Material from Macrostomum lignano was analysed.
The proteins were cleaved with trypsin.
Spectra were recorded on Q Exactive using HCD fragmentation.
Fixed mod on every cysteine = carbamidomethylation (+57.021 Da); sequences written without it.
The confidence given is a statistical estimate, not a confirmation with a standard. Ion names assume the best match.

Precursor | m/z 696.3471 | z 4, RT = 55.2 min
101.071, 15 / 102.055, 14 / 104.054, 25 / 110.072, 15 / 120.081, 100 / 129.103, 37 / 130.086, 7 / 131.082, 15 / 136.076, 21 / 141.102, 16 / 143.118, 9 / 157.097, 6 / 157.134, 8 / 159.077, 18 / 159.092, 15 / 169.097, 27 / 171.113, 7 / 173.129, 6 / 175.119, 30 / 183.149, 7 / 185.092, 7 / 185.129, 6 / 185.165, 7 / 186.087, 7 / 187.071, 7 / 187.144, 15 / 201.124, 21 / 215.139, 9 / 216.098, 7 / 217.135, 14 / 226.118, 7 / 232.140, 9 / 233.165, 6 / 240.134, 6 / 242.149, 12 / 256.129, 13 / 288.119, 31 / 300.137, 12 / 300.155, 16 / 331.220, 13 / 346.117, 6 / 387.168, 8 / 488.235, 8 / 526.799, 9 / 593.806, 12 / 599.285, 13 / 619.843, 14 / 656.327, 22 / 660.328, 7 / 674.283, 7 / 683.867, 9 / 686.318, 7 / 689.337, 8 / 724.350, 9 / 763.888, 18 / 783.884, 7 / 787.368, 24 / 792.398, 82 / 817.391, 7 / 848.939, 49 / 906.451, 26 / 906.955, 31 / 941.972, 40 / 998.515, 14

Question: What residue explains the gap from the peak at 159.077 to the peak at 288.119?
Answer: It works out to 129.042, which fits glutamate (E) (residue mass 129.043).

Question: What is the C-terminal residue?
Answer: Arginine, symbol R.

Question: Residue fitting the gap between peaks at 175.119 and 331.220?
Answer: Peak-to-peak difference 156.101; matches arginine (R), residue mass 156.101.

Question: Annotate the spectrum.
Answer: y1 +R 175.119 | y2 +R 331.220 | y9++ 526.799 | y10++ +W 619.843 | y11++ +Q 683.867 | y12++ +C 763.888 | y13++ +G 792.398 | y14++ +I 848.939 | y15++ +D 906.451 | y16++ +A 941.972 | y17++ +I 998.515 | b2 +TG 159.077 | b3 +E 288.119 | b5 +IS 488.235 | b7 +PA 656.327 | b8 +M 787.368 | y6-NH3 724.350 | y13-NH3++ 783.884 | a2 131.082 | int PA-CO 141.102 | int IG-CO 143.118 | int SP-CO 157.097 | int IA-CO 157.134 | int PA 169.097 | int IG 171.113 | int IS-CO 173.129 | int SP 185.092 | int IA 185.129 | int GE 187.071 | int IS 201.124 | int SPA 256.129 | int PAM 300.137 | int GEI 300.155 | int GCQ 346.117 | int SPAM 387.168 | int PAMIAD 599.285 | immonium Q 101.071 | immonium E 102.055 | immonium M 104.054 | immonium H 110.072 | immonium W 159.092 | y15++ isotope 906.955

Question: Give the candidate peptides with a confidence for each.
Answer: TGEISPAMIADIGCQWVVLGHSERR
How sure: 99%
Close rivals: none